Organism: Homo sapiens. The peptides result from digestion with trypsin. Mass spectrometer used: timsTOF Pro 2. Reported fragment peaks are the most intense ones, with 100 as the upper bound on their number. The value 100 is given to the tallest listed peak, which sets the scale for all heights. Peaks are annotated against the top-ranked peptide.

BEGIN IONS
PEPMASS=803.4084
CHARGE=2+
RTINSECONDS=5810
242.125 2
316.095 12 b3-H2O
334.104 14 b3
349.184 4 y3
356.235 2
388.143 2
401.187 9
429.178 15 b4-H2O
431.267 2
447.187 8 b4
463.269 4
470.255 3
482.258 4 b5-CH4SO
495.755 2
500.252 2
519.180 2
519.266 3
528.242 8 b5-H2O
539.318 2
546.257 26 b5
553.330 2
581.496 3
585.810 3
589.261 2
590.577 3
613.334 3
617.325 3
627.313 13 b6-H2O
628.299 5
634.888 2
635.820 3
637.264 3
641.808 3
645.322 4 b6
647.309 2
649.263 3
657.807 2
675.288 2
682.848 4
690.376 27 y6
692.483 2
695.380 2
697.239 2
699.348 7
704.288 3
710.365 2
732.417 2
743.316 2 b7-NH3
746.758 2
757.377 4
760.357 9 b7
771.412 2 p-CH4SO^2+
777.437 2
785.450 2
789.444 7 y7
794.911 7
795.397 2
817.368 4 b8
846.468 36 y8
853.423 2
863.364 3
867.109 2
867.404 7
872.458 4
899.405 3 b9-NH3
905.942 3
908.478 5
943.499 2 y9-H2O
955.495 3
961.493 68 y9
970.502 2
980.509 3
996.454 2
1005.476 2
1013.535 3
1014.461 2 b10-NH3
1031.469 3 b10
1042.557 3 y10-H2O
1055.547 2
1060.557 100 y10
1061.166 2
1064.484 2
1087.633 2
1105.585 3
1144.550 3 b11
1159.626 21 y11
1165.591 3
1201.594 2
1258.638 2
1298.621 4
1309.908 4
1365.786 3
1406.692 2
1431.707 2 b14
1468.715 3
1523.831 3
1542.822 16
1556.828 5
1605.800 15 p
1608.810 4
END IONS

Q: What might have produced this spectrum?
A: EGM(+15.99)LVVN(+0.98)GVDLLSSR
Certainty: firm

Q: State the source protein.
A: Protein-glutamine gamma-glutamyltransferase K (TGM1, P22735), residues 107 to 121.

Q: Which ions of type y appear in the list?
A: y3, y6, y7, y8, y9, y10 and y11.

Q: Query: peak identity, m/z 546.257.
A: The signal at m/z 546.257 is annotated b5: the first 5 residues (EGMLV), charge 1+.